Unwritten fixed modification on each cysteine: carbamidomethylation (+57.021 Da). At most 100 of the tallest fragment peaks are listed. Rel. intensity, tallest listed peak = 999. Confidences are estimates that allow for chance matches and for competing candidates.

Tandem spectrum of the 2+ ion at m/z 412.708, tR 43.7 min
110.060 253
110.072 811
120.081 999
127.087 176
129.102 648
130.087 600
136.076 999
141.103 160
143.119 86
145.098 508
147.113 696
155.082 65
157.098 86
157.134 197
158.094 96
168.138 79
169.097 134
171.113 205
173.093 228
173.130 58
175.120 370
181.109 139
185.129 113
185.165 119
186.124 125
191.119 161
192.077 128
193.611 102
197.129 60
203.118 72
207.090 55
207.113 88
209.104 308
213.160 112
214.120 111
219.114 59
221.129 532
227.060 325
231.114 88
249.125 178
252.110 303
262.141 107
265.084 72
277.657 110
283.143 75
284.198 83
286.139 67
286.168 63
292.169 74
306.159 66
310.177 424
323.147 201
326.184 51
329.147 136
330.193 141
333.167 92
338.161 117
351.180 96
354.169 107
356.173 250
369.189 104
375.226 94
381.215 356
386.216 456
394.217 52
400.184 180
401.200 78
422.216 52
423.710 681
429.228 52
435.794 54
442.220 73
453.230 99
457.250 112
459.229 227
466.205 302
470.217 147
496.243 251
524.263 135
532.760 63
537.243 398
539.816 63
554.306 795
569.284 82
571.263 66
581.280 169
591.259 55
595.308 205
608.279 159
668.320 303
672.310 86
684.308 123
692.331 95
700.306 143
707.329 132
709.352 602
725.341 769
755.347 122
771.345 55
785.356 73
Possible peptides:
  VGSGAFMR 99%
PTMs: none
Formula: C35H57N11O10S
Monoisotopic mass: 823.4011 Da
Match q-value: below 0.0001
Protein's organism: Mycobacterium tuberculosis
Observed mass: 823.401 Da
Order not fixed by the main ion series: none
Assigned peaks: immonium F (120.081) | a2 (129.102) | b2 (157.098) | y1-NH3 (158.094) | y1 (175.120) | b4-H2O (283.143) | y2 (306.159) | y7-H2O++ (354.169) | y3 (453.230) | y4 (524.263) | y5 (581.280) | y6 (668.320) | y7-H2O (707.329) | y7 (725.341)
Looks chimeric with: ATFAHNVDAYK (3+), giving y1 (147.113) | b2 (173.093) | y2 (310.177) | y3 (381.215) | y4 (496.243) | y5 (595.308) | y6 (709.352)

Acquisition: Species of origin: Mycobacterium tuberculosis H37Rv. The proteins had been digested by trypsin. The peptides were measured on Orbitrap Eclipse.